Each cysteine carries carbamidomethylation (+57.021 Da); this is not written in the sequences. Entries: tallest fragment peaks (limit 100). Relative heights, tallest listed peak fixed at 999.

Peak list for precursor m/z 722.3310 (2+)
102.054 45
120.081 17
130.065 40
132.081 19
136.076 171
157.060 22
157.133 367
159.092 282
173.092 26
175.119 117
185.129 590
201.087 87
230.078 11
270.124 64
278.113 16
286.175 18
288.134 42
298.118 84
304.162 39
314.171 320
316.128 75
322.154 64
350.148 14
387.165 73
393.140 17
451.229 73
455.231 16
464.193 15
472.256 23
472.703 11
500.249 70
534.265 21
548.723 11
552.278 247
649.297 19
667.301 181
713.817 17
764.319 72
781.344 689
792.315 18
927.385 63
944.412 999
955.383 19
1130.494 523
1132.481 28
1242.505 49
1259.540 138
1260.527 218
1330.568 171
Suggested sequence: IAEWYNDTFER [almost certain]
Modifications: none
Formula: C66H90N16O21
Precursor error: +0.6 ppm
Bond coverage: 10 of 10
Source protein: Male fertility factor kl5 (kl-5, Q5LJN5)
Organism: Drosophila melanogaster
Neutral mass: 1442.647 Da
Peak labels:
175.119 y1
304.162 y2
451.229 y3
552.278 y4
667.301 y5
781.344 y6
944.412 y7
472.703 y7²⁺
1130.494 y8
1259.540 y9
1330.568 y10
185.129 b2
314.171 b3
500.249 b4
534.265 y4-H2O
649.297 y5-H2O
764.319 y6-NH3
927.385 y7-NH3
464.193 y7-NH3²⁺
1242.505 y9-NH3
157.133 a2
286.175 a3
472.256 a4
713.817 p-NH3²⁺
173.092 internal AE-CO
201.087 internal AE
230.078 internal ND
278.113 internal YN
288.134 internal EW-CO
298.118 internal EW-H2O
316.128 internal EW
322.154 internal WY-CO
350.148 internal WY
387.165 internal AEW
393.140 internal YND
102.054 Imm-E
120.081 Imm-F
136.076 Imm-Y
159.092 Imm-W

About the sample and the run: The origin of the sample is Drosophila melanogaster. Sample conditions: strain: w1118; material: sperm from seminal vesicles; time: 7 days old; medium: cornmeal medium. Digestion was done with trypsin. Instrument of acquisition: Q Exactive.